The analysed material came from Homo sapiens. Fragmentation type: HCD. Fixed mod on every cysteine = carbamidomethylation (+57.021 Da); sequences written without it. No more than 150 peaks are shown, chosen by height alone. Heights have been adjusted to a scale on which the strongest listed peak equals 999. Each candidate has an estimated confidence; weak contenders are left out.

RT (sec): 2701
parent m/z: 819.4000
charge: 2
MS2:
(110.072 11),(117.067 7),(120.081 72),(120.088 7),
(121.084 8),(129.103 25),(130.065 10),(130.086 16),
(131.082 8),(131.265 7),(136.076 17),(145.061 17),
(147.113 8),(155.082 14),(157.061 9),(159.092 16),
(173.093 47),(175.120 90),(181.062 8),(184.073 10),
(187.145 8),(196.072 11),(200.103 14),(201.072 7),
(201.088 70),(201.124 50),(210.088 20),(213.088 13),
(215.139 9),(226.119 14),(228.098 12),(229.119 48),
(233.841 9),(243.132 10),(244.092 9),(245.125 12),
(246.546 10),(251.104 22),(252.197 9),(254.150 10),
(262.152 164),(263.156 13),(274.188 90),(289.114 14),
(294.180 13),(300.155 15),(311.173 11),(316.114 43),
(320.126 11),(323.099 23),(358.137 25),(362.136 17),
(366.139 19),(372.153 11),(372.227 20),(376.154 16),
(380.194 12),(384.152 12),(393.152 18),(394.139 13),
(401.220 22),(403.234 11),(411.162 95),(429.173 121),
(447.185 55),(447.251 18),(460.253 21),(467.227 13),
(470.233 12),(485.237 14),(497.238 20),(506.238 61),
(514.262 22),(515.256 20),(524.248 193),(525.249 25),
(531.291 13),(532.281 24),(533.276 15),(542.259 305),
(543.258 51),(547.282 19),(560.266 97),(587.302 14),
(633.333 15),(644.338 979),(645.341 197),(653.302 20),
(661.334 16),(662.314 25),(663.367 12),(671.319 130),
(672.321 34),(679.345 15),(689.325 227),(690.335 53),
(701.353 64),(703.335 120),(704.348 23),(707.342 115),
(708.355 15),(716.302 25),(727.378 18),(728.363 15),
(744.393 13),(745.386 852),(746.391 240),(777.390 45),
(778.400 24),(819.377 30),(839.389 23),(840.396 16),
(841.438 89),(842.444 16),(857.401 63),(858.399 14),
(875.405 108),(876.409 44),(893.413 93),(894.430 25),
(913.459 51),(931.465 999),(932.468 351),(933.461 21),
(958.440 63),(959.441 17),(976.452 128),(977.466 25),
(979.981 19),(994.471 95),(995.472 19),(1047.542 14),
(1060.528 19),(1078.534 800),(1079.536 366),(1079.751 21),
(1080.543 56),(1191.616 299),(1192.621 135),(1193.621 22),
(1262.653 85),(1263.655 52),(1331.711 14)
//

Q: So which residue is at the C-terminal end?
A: It is arginine (R).

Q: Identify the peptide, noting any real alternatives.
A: {"GSGSSALFWTPSGEVR": 0.99}

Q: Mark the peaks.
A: 175.12 y1, 274.19 y2, 403.23 y3, 460.25 y4, 547.28 y5, 644.34 y6, 745.39 y7, 931.47 y8, 1078.53 y9, 1191.62 y10, 1262.65 y11, 145.06 b2, 289.11 b4, 447.19 b6, 560.27 b7, 707.34 b8, 893.41 b9, 994.47 b10, 727.38 y7-H2O, 728.36 y7-NH3, 913.46 y8-H2O, 1060.53 y9-H2O, 587.30 y10-H2O^2, 184.07 b3-H2O, 358.14 b5-H2O, 429.17 b6-H2O, 542.26 b7-H2O, 689.33 b8-H2O, 875.41 b9-H2O, 976.45 b10-H2O, 117.07 a2, 679.35 a8, 201.12 EV-CO internal, 229.12 EV internal, 120.08 imm. F, 159.09 imm. W, 121.08 imm. F 13C, 543.26 b7-H2O 13C, 645.34 y6 13C, 746.39 y7 13C, 876.41 b9-H2O 13C, 932.47 y8 13C, 995.47 b10 13C, 1079.54 y9 13C, 1080.54 y9 13C2, 1192.62 y10 13C, 1193.62 y10 13C2, 1263.66 y11 13C

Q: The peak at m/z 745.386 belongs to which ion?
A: The signal at m/z 745.386 is annotated y7: the last 7 residues (TPSGEVR), charge 1+.

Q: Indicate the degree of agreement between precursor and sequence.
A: Against the calculated m/z of 819.3995, the error is +0.6 ppm.